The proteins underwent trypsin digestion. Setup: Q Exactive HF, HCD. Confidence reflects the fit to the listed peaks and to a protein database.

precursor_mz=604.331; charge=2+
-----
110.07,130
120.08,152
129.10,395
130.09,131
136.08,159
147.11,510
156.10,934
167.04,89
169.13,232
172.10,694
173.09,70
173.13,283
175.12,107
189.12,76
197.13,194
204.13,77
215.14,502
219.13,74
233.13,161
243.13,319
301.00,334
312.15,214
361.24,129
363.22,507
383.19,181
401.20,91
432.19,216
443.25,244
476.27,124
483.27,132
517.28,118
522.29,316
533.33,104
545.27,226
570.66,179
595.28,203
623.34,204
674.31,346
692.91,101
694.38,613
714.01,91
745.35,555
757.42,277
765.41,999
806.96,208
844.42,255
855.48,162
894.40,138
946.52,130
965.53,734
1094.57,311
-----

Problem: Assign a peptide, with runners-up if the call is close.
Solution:
1) IEK[Lactyl]AAFDTIK | highly likely, 90%

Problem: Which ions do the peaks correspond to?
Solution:
ion	m/z
F immonium	120.08
y1-H2O	129.10
y1-NH3	130.09
y1	147.11
a2	215.14
b2	243.13
y3	361.24
internal-EK[Lactyl]A-H2O	383.19
internal-EK[Lactyl]A	401.20
b3	443.25
y4	476.27
y8++	483.27
y5	623.34
y6	694.38
y7	765.41
y8	965.53
y9	1094.57

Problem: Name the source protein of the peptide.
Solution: Isocitrate dehydrogenase [NAD] subunit, mitochondrial (LOC113206934, A0A6J1SCV0, Frankliniella occidentalis), residues 356 to 365.